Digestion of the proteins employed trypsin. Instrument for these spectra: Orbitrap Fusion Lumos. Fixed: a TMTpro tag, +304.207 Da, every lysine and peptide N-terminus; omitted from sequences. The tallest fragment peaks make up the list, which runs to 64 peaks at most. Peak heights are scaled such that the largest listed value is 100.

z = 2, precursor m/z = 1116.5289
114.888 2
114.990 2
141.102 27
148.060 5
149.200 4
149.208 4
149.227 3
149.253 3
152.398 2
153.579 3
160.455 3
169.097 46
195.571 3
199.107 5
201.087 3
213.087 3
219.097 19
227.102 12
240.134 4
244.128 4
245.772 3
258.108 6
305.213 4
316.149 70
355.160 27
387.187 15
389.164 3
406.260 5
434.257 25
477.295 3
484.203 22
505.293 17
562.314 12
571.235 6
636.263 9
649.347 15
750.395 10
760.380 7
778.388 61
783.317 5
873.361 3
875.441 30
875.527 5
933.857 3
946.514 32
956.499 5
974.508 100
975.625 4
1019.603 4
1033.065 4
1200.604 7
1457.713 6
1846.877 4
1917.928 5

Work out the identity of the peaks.
int AP-CO 141.102, y1 148.060, int AP 169.097, int EP-CO 199.107, y2-H2O 201.087, y2 219.097, int EP 227.102, int AAP 240.134, int EQ 258.108, cleaved tag 305.213, y3 316.149, int PEQ 355.160, y4 387.187, int STEA 389.164, a1 406.260, b1 434.257, a2 477.295, int PEQE 484.203, b2 505.293, b3 562.314, int PEQES 571.235, b4 649.347, a5 750.395, b5-H2O 760.380, b5 778.388, b6 875.441, a7 946.514, b7-H2O 956.499, b7 974.508, b9 1200.604, b11 1457.713

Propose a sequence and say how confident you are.
1. EAGSEPVPEQESTEAAPAE | 0.99

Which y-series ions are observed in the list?
y1, y2, y3 and y4.

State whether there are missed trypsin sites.
Count: 0.

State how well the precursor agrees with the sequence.
By calculation the m/z is 1116.5274, which means an error of +1.4 ppm.

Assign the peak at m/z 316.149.
The peak at m/z 316.149 comes from y3, that is, the last 3 residues (PAE), charge 1+.